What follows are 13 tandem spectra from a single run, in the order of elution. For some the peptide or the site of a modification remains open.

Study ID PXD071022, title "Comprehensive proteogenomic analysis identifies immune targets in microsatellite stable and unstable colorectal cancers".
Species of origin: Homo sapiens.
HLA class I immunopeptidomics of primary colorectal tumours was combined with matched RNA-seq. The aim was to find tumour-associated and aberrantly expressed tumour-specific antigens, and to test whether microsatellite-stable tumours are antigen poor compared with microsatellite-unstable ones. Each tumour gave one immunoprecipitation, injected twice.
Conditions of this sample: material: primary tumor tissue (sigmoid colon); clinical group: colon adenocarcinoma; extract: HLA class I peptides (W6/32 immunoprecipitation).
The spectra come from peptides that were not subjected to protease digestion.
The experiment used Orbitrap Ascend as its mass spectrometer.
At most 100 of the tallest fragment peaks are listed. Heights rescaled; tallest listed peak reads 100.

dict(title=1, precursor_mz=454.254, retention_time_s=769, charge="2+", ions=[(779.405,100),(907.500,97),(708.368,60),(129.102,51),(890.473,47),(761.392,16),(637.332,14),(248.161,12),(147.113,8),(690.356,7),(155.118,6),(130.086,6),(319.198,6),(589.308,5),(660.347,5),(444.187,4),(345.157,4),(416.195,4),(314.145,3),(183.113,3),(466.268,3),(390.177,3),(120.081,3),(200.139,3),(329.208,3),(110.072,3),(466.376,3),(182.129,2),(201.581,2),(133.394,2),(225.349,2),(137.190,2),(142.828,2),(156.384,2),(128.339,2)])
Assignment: KAAGNFATK - 0.99
Fragment annotation: 147.113 [y1], 248.161 [y2], 319.198 [y3], 466.268 [y4], 637.332 [y6], 708.368 [y7], 779.405 [y8], 200.139 [b2], 589.308 [b6], 660.347 [b7], 761.392 [b8], 129.102 [y1-H2O], 130.086 [y1-NH3], 690.356 [y7-H2O], 182.129 [b2-H2O], 183.113 [b2-NH3], 907.500 [prec], 314.145 [AAGN internal], 390.177 [AGNF internal], 120.081 [immonium F]

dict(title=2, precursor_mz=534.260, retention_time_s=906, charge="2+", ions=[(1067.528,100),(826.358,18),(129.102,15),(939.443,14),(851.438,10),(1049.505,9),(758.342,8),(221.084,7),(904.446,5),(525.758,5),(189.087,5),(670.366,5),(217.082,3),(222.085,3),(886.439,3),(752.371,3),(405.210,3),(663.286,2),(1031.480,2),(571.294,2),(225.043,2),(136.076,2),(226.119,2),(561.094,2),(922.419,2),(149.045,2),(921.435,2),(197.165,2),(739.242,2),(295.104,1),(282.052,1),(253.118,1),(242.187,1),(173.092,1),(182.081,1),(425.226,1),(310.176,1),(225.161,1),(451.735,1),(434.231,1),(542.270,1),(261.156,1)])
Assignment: SEVNRGDKY - 0.90
Fragment annotation: 182.081 [y1], 310.176 [y2], 752.371 [y6], 851.438 [y7], 217.082 [b2], 758.342 [b7], 886.439 [b8], 189.087 [a2], 136.076 [immonium Y]
Apparently also in the isolation window: KLYEEGSNK (2+, m/z 534.27): 242.187 [b2], 261.156 [y2], 405.210 [y4], 826.358 [y7], 921.435 [b8], 939.443 [y8]

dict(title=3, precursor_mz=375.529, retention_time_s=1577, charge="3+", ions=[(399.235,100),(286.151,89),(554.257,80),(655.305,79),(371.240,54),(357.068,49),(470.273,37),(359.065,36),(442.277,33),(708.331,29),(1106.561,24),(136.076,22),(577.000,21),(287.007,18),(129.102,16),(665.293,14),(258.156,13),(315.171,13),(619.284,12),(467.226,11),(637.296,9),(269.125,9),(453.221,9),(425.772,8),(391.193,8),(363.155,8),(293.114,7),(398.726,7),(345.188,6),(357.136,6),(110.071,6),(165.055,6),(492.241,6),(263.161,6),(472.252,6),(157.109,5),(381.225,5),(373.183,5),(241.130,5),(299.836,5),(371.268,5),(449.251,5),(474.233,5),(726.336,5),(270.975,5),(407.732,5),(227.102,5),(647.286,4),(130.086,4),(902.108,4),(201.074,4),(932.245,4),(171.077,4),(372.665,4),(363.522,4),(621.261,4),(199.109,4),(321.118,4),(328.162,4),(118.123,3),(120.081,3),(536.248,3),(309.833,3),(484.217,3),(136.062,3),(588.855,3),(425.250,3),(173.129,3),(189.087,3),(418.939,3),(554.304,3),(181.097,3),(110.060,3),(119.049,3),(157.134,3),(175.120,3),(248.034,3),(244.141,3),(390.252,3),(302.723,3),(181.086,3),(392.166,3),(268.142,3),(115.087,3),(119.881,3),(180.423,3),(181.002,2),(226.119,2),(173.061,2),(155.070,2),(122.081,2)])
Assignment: RELATSREY - 0.99
Fragment annotation: 467.226 [y3], 554.257 [y4], 655.305 [y5], 726.336 [y6], 286.151 [b2], 399.235 [b3], 470.273 [b4], 407.732 [b7++], 472.252 [b8++], 293.114 [y2-H2O], 536.248 [y4-H2O], 637.296 [y5-H2O], 708.331 [y6-H2O], 268.142 [b2-H2O], 269.125 [b2-NH3], 381.225 [b3-H2O], 398.726 [b7-H2O++], 258.156 [a2], 371.240 [a3], 442.277 [a4], 171.077 [TS-H2O internal], 189.087 [TS internal], 244.141 [SR internal], 345.188 [TSR internal], 373.183 [SRE internal], 474.233 [TSRE internal], 136.076 [immonium Y]

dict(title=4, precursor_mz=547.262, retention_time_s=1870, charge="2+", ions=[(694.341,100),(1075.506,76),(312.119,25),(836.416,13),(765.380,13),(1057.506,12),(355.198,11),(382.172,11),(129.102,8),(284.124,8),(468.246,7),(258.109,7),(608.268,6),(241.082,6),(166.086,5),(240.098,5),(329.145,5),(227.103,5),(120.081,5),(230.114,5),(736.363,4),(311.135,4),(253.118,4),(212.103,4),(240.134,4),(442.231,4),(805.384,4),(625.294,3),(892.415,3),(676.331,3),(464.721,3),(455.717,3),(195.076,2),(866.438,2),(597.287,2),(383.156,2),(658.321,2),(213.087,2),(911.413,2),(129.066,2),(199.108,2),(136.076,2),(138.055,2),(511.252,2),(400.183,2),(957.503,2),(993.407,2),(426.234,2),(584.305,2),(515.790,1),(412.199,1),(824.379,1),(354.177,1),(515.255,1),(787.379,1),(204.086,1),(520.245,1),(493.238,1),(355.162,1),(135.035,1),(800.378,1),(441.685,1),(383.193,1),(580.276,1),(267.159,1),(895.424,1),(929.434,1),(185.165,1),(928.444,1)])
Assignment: QEAAPEKSSF - 0.99
Fragment annotation: 166.086 [y1], 253.118 [y2], 468.246 [y4], 597.287 [y5], 694.341 [y6], 765.380 [y7], 383.193 [y7++], 836.416 [y8], 258.109 [b2], 329.145 [b3], 400.183 [b4], 928.444 [b9], 464.721 [b9++], 676.331 [y6-H2O], 240.098 [b2-H2O], 241.082 [b2-NH3], 311.135 [b3-H2O], 312.119 [b3-NH3], 382.172 [b4-H2O], 383.156 [b4-NH3], 608.268 [b6-H2O], 736.363 [b7-H2O], 824.379 [b8-NH3], 412.199 [b8-H2O++], 911.413 [b9-NH3], 455.717 [b9-H2O++], 230.114 [a2], 199.108 [PE-CO internal], 227.103 [PE internal], 240.134 [AAP internal], 355.198 [PEK internal], 426.234 [APEK internal], 442.231 [PEKS internal], 120.081 [immonium F]

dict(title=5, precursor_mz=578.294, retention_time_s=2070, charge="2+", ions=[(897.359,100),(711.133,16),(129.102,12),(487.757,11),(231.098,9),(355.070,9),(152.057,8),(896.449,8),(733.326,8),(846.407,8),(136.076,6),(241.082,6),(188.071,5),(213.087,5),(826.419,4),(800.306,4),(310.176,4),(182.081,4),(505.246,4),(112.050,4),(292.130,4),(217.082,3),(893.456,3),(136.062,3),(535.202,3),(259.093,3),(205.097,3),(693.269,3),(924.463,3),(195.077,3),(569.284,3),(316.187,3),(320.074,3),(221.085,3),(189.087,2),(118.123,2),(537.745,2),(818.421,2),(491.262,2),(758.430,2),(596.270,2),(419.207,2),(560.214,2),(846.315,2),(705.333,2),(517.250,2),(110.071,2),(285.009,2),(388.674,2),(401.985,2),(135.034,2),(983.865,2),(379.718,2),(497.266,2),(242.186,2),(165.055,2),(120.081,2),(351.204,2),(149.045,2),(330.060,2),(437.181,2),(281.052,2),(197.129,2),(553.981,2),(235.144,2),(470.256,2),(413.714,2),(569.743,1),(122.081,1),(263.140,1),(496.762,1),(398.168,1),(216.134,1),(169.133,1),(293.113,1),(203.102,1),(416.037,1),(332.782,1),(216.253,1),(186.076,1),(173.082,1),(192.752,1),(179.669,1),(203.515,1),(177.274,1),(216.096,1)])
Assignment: SELHEHLKY - 0.99
Fragment annotation: 182.081 [y1], 310.176 [y2], 826.419 [y6], 413.714 [y6++], 470.256 [y7++], 217.082 [b2], 596.270 [b5], 733.326 [b6], 846.407 [b7], 487.757 [b8++], 189.087 [a2], 705.333 [a6], 569.284 [prec-H2O++], 110.071 [immonium H], 136.076 [immonium Y]

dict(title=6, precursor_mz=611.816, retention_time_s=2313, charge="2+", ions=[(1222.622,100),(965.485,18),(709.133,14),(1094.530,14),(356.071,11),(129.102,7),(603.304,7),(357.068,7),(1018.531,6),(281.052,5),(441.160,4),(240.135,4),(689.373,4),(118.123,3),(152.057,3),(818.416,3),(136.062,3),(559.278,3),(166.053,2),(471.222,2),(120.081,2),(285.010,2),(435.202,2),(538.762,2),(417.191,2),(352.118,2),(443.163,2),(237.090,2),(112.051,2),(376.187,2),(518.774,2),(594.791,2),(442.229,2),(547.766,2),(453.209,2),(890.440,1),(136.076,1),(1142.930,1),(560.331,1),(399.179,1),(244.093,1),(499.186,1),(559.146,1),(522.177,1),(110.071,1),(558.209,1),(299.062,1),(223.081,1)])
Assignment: KEFEEARKW - 0.99
Fragment annotation: 560.331 [y4], 689.373 [y5], 818.416 [y6], 965.485 [y7], 1094.530 [y8], 547.766 [y8++], 890.440 [b7], 1018.531 [b8], 538.762 [y8-H2O++], 240.135 [b2-H2O], 603.304 [prec-NH3++], 1222.622 [prec], 120.081 [immonium F]

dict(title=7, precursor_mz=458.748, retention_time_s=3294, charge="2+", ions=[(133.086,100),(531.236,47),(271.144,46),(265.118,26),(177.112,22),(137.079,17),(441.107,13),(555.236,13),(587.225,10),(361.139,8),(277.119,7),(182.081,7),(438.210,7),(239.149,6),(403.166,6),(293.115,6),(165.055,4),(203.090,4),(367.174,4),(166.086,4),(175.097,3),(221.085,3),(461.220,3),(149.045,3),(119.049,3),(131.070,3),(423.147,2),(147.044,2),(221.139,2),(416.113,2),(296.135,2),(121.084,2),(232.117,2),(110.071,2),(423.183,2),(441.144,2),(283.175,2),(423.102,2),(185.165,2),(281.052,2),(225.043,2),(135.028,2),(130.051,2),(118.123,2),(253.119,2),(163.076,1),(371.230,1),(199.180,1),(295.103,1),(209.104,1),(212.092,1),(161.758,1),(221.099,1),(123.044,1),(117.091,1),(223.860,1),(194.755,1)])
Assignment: SAHAAIIAY - 0.90
Fragment annotation: 182.081 [y1], 253.119 [y2], 296.135 [b3], 367.174 [b4], 438.210 [b5], 110.071 [immonium H]

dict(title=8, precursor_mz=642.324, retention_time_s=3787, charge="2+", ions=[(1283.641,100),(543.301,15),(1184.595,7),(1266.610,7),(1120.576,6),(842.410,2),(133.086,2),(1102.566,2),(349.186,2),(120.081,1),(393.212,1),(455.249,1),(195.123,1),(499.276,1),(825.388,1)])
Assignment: REEEAARLFY - 0.60
Fragment annotation: 842.410 [b7], 1102.566 [b9], 825.388 [b7-NH3], 1283.641 [prec], 120.081 [immonium F]

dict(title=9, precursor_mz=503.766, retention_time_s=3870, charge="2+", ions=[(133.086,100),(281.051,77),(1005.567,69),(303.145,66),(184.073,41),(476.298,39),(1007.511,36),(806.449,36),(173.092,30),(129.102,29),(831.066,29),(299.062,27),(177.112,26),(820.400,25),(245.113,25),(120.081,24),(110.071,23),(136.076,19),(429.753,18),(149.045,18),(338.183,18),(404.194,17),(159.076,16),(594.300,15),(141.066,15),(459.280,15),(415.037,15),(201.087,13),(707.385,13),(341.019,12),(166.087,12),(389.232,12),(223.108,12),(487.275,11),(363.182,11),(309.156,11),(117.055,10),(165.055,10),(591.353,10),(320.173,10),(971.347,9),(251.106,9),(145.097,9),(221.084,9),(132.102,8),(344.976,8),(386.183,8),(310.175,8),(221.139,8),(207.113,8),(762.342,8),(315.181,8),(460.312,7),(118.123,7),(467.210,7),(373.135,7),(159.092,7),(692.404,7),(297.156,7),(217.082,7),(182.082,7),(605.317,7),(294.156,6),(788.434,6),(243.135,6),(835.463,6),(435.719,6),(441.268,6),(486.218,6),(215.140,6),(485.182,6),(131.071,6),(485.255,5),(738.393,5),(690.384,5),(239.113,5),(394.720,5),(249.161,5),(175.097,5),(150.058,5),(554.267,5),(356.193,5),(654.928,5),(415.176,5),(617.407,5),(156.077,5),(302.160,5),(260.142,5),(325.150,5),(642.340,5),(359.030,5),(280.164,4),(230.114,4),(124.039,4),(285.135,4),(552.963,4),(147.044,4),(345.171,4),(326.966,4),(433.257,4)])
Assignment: AENTMKSLL - 0.90
Fragment annotation: 132.102 [y1], 460.312 [y4], 591.353 [y5], 692.404 [y6], 806.449 [y7], 201.087 [b2], 762.342 [b7], 788.434 [y7-H2O], 394.720 [y7-H2O++], 173.092 [a2]

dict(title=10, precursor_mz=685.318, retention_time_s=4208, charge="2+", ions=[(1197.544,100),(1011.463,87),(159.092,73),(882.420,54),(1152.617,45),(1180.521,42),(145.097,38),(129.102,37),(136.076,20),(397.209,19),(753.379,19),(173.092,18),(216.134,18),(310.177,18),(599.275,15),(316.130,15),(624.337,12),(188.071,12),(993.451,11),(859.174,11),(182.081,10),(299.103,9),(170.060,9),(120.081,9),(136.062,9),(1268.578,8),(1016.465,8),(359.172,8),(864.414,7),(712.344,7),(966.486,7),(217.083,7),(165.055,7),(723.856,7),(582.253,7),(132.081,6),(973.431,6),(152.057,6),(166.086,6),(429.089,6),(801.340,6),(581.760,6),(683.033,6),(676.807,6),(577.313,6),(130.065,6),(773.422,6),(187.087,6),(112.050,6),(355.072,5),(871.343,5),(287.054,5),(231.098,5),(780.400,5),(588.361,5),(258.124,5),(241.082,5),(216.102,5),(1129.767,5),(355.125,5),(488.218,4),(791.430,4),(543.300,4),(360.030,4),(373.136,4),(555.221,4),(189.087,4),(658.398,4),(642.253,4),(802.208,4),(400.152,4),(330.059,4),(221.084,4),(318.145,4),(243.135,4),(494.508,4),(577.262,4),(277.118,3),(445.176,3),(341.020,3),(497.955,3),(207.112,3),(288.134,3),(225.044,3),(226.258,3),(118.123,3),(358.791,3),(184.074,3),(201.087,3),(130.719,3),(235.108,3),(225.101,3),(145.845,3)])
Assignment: TAWEEENLSKY - 0.99
Fragment annotation: 182.081 [y1], 310.177 [y2], 397.209 [y3], 624.337 [y5], 753.379 [y6], 882.420 [y7], 1011.463 [y8], 1197.544 [y9], 599.275 [y9++], 1268.578 [y10], 173.092 [b2], 359.172 [b3], 488.218 [b4], 973.431 [b8], 864.414 [y7-H2O], 993.451 [y8-H2O], 1180.521 [y9-NH3], 145.097 [a2], 676.807 [prec-NH3++], 216.134 [SK internal], 258.124 [AW internal], 288.134 [WE-CO internal], 316.130 [WE internal], 355.125 [EEN-H2O internal], 373.136 [EEN internal], 445.176 [WEE internal], 136.076 [immonium Y], 159.092 [immonium W]

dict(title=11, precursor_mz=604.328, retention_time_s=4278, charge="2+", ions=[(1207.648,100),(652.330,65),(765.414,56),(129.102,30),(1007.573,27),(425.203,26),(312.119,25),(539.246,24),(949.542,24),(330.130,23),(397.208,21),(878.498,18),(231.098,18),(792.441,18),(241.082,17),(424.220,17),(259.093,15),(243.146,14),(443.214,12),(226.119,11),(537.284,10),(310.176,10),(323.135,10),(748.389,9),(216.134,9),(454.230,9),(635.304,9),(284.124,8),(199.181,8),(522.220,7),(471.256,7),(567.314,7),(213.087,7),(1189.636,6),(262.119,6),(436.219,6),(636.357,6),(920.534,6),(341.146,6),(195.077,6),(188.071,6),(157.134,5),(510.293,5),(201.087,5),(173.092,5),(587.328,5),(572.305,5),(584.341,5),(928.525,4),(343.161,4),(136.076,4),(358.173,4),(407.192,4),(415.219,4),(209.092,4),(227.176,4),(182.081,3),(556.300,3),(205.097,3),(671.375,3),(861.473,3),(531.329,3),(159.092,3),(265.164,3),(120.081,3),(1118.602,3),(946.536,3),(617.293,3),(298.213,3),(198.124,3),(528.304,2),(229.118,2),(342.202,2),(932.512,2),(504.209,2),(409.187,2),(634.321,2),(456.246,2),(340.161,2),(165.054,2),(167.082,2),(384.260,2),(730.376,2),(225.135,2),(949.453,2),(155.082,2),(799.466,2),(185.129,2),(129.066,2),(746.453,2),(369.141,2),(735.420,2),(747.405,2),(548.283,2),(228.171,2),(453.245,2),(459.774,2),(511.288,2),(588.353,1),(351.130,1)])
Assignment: AESKGVVKFGW - 0.90
Fragment annotation: 205.097 [y1], 262.119 [y2], 409.187 [y3], 537.284 [y4], 636.357 [y5], 735.420 [y6], 792.441 [y7], 920.534 [y8], 1007.573 [y9], 201.087 [b2], 572.305 [b6], 671.375 [b7], 799.466 [b8], 946.536 [b9], 1118.602 [y10-H2O], 928.525 [b9-H2O], 173.092 [a2], 1207.648 [prec], 120.081 [immonium F], 159.092 [immonium W]
Apparently also in the isolation window: EEALILDNKY (2+, m/z 604.31): 182.081 [y1], 259.093 [b2], 310.176 [y2], 330.130 [b3], 424.220 [y3], 443.214 [b4], 539.246 [y4], 556.300 [b5], 652.330 [y5], 765.414 [y6], 878.498 [y7], 949.542 [y8]

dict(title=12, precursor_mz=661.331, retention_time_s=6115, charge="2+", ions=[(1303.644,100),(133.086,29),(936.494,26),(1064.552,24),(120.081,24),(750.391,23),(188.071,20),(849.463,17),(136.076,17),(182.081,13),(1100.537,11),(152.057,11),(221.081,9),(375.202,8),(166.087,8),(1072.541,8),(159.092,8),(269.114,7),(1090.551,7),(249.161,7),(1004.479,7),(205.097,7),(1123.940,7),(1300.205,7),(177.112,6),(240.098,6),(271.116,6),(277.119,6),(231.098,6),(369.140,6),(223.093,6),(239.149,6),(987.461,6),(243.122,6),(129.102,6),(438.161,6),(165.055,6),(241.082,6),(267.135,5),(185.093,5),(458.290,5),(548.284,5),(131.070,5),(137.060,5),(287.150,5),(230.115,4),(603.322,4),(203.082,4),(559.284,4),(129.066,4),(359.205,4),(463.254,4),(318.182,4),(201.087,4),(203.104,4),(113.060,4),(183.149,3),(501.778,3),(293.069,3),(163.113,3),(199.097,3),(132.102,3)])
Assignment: QEQSVFRELW - 0.99
Fragment annotation: 205.097 [y1], 318.182 [y2], 603.322 [y4], 750.391 [y5], 849.463 [y6], 936.494 [y7], 1064.552 [y8], 1004.479 [b8], 559.284 [b9++], 240.098 [b2-H2O], 241.082 [b2-NH3], 369.140 [b3-NH3], 987.461 [b8-NH3], 1100.537 [b9-NH3], 230.115 [a2], 120.081 [immonium F], 159.092 [immonium W]

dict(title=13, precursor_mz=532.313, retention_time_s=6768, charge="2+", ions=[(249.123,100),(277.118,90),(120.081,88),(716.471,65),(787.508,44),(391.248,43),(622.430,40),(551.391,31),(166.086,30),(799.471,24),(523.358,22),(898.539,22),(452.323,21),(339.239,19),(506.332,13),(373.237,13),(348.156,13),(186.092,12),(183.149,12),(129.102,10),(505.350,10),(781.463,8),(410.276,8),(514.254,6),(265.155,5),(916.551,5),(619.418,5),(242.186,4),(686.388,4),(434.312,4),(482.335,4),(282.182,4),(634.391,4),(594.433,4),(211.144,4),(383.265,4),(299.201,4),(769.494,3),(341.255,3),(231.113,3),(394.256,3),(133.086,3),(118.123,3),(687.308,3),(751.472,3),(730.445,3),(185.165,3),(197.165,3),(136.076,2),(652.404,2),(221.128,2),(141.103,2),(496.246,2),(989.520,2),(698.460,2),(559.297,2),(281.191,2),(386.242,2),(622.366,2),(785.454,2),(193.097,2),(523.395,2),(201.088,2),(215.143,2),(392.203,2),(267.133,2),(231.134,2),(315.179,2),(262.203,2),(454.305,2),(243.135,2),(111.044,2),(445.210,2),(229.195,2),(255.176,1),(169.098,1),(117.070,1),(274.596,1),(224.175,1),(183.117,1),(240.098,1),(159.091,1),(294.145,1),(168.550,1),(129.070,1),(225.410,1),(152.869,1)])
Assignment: FEAPIKLVF - 0.99
Fragment annotation: 166.086 [y1], 265.155 [y2], 506.332 [y4], 619.418 [y5], 716.471 [y6], 787.508 [y7], 394.256 [y7++], 916.551 [y8], 277.118 [b2], 348.156 [b3], 445.210 [b4], 686.388 [b6], 799.471 [b7], 898.539 [b8], 781.463 [b7-H2O], 249.123 [a2], 141.103 [AP-CO internal], 169.098 [AP internal], 183.149 [PI-CO internal], 201.088 [EA internal], 211.144 [PI internal], 242.186 [IK internal], 282.182 [API internal], 339.239 [PIK internal], 341.255 [KLV internal], 410.276 [APIK internal], 452.323 [PIKL internal], 551.391 [PIKLV internal], 120.081 [immonium F]